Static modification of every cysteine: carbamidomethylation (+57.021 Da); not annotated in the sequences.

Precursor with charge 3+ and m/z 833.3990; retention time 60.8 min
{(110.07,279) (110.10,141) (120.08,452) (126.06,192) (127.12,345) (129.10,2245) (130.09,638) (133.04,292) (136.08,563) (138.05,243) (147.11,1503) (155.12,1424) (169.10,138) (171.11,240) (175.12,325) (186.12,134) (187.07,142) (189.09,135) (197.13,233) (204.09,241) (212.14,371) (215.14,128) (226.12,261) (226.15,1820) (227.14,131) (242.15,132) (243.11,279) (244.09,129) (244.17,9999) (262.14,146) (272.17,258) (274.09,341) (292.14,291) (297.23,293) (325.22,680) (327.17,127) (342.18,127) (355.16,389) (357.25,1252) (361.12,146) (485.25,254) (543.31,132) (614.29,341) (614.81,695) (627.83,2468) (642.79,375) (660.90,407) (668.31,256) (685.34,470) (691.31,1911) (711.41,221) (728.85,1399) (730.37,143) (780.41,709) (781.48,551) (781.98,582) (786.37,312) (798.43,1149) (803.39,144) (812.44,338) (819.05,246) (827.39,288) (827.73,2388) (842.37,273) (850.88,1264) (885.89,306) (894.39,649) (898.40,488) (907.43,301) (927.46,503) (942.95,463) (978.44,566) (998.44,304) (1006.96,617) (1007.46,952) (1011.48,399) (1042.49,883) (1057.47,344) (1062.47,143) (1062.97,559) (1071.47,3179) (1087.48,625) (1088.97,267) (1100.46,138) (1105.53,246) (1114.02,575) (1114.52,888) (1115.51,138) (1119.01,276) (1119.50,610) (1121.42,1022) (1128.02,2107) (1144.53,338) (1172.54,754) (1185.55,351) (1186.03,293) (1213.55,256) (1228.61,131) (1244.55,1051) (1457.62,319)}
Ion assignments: 147.11 y(1) +K | 244.17 y(2) +P | 357.25 y(3) +L | 543.31 y(5) +GE | 711.41 y(7) +PA | 627.83 y(12)++ | 728.85 y(14)++ +SD | 786.37 y(15)++ +D | 907.43 y(17)++ +LE | 942.95 y(18)++ +A | 1007.46 y(19)++ +E | 1087.48 y(20)++ +C | 1172.54 y(22)++ +GI | 155.12 b(1) +[Delta:H(2)C(2)]-K | 212.14 b(2) +G | 325.22 b(3) +I | 485.25 b(4) +C | 614.29 b(5) +E | 685.34 b(6) +A | 798.43 b(7) +L | 927.46 b(8) +E | 1042.49 b(9) +D | 1244.55 b(11) +SD | 850.88 b(15)++ | 894.39 b(16)++ +S | 978.44 b(18)++ +PA | 1006.96 b(19)++ +G | 1071.47 b(20)++ +E | 1128.02 b(21)++ +L | 129.10 y(1)-H2O | 130.09 y(1)-NH3 | 226.15 y(2)-H2O | 227.14 y(2)-NH3 | 668.31 b(6)-NH3 | 780.41 b(7)-H2O | 842.37 b(15)-NH3++ | 885.89 b(16)-NH3++ | 998.44 b(19)-NH3++ | 1062.47 b(20)-H2O++ | 1062.97 b(20)-NH3++ | 1119.01 b(21)-H2O++ | 1119.50 b(21)-NH3++ | 127.12 a(1) | 297.23 a(3) | 827.39 p-H2O+++ | 827.73 p-NH3+++ | 169.10 internal PA | 171.11 internal GI | 187.07 internal GE | 226.12 internal PAG | 244.09 internal QD | 355.16 internal PAGE | 361.12 internal CEA | 133.04 immonium C(cam)
Plausible peptides:
  [Delta:H(2)C(2)]-KGICEALEDSDGRQDSPAGELPK 80%

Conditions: The biological source of the sample is Homo sapiens. Sample details: strain: LN308 glioblastoma cell line; material: conditioned medium (secretome); medium: serum-free DMEM; extract: ethanol-precipitated proteins, tryptic digest. Enzymatic digestion was performed using trypsin. The fragmentation method was HCD, and the measurements were made on Q Exactive.